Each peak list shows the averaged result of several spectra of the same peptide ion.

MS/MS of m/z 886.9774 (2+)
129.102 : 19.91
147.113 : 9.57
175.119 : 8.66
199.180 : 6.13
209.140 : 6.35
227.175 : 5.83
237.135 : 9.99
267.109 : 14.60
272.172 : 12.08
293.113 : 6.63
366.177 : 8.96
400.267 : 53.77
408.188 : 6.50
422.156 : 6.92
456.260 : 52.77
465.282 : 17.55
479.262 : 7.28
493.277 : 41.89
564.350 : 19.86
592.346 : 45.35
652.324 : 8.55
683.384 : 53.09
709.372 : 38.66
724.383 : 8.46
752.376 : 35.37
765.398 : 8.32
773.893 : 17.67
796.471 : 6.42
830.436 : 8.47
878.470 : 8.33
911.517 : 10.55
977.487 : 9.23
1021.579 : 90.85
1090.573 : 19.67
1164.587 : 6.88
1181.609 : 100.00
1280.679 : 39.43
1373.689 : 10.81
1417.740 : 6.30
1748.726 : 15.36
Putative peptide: ILEHVC(cam)PQIPADKPR
Estimated probability: 99%
Alternatives: none
Calculated monoisotopic mass: 1771.9403 Da
Share of listed intensity explained: 83%
From protein: Queuine tRNA-ribosyltransferase (tgt, P0A847)
Residues: 227-241
Ion assignments:
- y1+, 175.119
- a2+, 199.180
- int HV-CO, 209.140
- b2+, 227.175
- int HV, 237.135
- int EH, 267.109
- y2+, 272.172
- int EHV, 366.177
- y3+, 400.267
- a4+, 465.282
- int LEHV, 479.262
- b4+, 493.277
- a5+, 564.350
- b5+, 592.346
- y6+, 683.384
- y12++, 709.372
- a6+, 724.383
- b6+, 752.376
- y13++, 773.893
- y7+, 796.471
- y14++, 830.436
- prec-NH3++, 878.470
- b8+, 977.487
- y9+, 1021.579
- b9+, 1090.573
- y10-NH3+, 1164.587
- y10+, 1181.609
- y11+, 1280.679
- b12+, 1373.689
- y12+, 1417.740

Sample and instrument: The specimen is from Escherichia coli. Fragmentation was carried out by HCD.